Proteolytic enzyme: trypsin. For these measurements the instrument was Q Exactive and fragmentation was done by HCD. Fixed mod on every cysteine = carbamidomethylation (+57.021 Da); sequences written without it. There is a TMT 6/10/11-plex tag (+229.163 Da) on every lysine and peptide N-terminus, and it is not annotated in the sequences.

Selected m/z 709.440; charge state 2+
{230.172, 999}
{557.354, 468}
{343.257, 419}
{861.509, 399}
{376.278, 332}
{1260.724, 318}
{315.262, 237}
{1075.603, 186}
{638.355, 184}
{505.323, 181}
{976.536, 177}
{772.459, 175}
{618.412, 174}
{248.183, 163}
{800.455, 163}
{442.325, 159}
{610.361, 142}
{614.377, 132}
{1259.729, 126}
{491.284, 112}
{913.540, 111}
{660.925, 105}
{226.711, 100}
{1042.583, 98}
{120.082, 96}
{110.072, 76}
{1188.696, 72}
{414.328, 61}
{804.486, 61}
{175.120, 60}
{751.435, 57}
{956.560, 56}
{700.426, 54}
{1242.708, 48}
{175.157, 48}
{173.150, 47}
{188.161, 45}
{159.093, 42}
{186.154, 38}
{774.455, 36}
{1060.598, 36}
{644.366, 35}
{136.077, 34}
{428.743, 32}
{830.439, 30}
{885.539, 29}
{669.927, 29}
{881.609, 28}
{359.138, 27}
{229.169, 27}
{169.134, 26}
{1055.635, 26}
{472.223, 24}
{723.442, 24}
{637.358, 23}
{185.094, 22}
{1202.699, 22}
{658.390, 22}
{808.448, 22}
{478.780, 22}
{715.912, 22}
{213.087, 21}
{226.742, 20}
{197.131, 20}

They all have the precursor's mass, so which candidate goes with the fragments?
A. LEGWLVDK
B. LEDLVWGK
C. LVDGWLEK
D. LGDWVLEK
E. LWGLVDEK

C, sequence LVDGWLEK. Series b and y, matched ions: 5 for A, 5 for B, 14 for C, 8 for D and 6 for E.

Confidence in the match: 99%
Marked peaks: 376.278 -> y1 | 505.323 -> y2 | 618.412 -> y3 | 804.486 -> y4 | 861.509 -> y5 | 976.536 -> y6 | 1075.603 -> y7 | 343.257 -> b1 | 442.325 -> b2 | 557.354 -> b3 | 614.377 -> b4 | 800.455 -> b5 | 913.540 -> b6 | 1042.583 -> b7 | 315.262 -> a1 | 414.328 -> a2 | 772.459 -> a5 | 885.539 -> a6 | 700.426 -> prec-H2O^2 | 359.138 -> int DGW | 472.223 -> int DGWL | 159.093 -> imm(W) | 230.172 -> intact tag